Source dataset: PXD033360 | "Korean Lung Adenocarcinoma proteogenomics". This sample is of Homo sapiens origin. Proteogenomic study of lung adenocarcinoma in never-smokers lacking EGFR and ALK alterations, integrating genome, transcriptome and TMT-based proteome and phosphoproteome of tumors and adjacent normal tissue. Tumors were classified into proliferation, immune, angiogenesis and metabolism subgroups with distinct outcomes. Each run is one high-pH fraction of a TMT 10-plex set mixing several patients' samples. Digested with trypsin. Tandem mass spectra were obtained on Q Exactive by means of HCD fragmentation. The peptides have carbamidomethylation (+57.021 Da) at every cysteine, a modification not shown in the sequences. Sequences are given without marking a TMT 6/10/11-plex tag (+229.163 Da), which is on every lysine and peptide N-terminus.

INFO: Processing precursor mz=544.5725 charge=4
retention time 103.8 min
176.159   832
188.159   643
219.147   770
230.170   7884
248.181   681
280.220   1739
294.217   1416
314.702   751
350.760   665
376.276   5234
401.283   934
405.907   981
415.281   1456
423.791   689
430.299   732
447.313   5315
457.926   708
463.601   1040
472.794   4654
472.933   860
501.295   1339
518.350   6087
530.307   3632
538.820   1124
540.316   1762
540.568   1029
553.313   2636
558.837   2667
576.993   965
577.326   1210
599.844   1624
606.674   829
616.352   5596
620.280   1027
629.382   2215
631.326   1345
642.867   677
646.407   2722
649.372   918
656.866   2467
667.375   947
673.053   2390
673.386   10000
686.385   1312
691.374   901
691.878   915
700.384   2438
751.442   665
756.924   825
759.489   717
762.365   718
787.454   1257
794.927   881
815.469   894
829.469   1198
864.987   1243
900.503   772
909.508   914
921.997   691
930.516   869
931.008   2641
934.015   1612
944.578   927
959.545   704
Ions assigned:
230.17 tag ion
294.22 b1²⁺
350.76 b2²⁺
376.28 y1
405.91 b6³⁺
415.28 b3²⁺
447.31 y2
472.79 b4²⁺
472.93 b8³⁺
518.35 y3
530.31 b5²⁺
540.32 prec-NH3⁴⁺
540.57 prec-NH3⁴⁺ 13C
553.31 b10³⁺
558.84 y8²⁺
576.99 b11³⁺
577.33 b11³⁺ 13C
599.84 b6-NH3²⁺
616.35 y9²⁺
629.38 y4-NH3
646.41 y4
656.87 b7-NH3²⁺
700.38 b8-NH3²⁺
756.92 b9-NH3²⁺
759.49 y5
794.93 y12²⁺
829.47 b10²⁺
864.99 b11²⁺
900.50 b12²⁺
944.58 b4
Sequence: KLEDDRNSLQAAK (0.99)
Precursor mass error: -0.9 ppm; Explained intensity: 62%; Bond coverage: 11 of 12; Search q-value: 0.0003; Protein's organism: Homo sapiens